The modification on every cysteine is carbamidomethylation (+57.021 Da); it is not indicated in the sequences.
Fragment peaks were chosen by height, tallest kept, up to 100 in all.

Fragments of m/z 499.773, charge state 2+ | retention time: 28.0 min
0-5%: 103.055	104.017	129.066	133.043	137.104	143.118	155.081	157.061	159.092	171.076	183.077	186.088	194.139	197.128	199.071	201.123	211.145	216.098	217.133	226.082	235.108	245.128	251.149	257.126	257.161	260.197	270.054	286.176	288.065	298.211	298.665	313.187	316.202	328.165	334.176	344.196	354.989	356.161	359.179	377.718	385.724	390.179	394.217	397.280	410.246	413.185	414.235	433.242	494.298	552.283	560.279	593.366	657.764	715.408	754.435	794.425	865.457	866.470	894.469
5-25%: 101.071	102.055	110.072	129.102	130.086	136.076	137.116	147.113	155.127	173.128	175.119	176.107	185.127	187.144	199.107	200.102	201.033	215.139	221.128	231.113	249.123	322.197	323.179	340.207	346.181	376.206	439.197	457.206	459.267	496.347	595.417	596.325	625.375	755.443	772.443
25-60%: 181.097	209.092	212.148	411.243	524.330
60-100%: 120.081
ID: EPFTIAQGK(+8) (prob. 0.99)
Modified residues: a heavy SILAC label on K9
Molecular formula: C39[13C]6H71N9[15N]2O14
Explained intensity: 61%
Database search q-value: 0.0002
Protein match: Protein DEK (DEK, P35659)
Position in protein: 76-84
Taxon: Homo sapiens
Fragment matches: Q immonium = 101.07; a1 = 102.06; F immonium = 120.08; y1-H2O = 137.12; y1 = 155.13; internal IA = 185.13; internal QG = 186.09; internal TI-CO = 187.14; y2-H2O = 194.14; internal TI-H2O = 197.13; a2 = 199.11; internal AQ = 200.10; b2-H2O = 209.09; y2 = 212.15; internal TI = 215.14; internal PF-CO = 217.13; internal FT-CO = 221.13; internal FT-H2O = 231.11; internal PF = 245.13; internal FT = 249.12; internal AQG = 257.13; internal TIA = 286.18; internal IAQ = 313.19; y3-H2O = 322.20; y3-NH3 = 323.18; y3 = 340.21; b3-H2O = 356.16; y7-H2O++ = 377.72; y4-NH3 = 394.22; y4 = 411.24; internal TIAQ = 414.24; internal FTIA = 433.24; b4-H2O = 457.21; y5 = 524.33; y6 = 625.38; y7-H2O = 754.44; y7 = 772.44

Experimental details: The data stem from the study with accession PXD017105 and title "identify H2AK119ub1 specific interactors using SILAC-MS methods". Species of origin: Homo sapiens. Recorded for this sample: strain: HEK293T; material: nuclear extract pull-down; extract: mononucleosome pull-down, in-gel digest; bait: H2AK119ub1 mononucleosome and unmodified H2A mononucleosome mixed. Proteolysis: trypsin. Precursors were fragmented using HCD; instrument: Q Exactive.